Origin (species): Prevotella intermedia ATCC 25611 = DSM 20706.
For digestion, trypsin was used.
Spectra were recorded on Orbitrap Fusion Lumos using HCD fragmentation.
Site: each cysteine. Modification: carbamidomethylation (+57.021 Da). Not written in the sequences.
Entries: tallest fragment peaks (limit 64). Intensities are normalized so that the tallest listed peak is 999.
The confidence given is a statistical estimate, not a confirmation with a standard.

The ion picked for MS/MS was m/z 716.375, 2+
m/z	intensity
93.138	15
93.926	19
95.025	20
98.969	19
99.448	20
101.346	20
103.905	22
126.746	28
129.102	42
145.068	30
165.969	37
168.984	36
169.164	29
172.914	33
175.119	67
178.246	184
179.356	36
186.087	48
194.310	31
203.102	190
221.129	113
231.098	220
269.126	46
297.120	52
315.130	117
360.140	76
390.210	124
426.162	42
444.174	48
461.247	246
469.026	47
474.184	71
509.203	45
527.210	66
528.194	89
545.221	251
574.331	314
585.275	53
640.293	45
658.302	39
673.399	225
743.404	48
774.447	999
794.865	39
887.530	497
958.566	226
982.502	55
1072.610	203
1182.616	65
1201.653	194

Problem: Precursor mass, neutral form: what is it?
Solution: Applying (m/z − 1.00728) × 2 yields 1430.735 Da.

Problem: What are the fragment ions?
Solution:
y(1) +R 175.119
y(3) +SQ 390.210
y(4) +A 461.247
y(5) +I 574.331
y(6) +V 673.399
y(7) +T 774.447
y(8) +I 887.530
y(9) +A 958.566
y(10) +N 1072.610
y(11) +E 1201.653
b(2) +TE 231.098
b(3) +E 360.140
b(4) +N 474.184
b(5) +A 545.221
b(6) +I 658.302
b(5)-H2O 527.210
b(5)-NH3 528.194
b(6)-H2O 640.293
a(2) 203.102
internal-NA 186.087
internal-ENA-H2O 297.120
internal-ENA 315.130
internal-EENA 444.174

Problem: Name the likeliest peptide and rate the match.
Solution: TEENAITVIASQR (very strong)

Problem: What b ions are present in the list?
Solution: b2, b3, b4, b5 and b6.

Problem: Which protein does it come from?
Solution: Cytosol non-specific dipeptidase (PIOMA14_II_0076, A0A0T7ANJ3), residues 414 to 426; the same sequence is also encoded elsewhere (other genes: 9).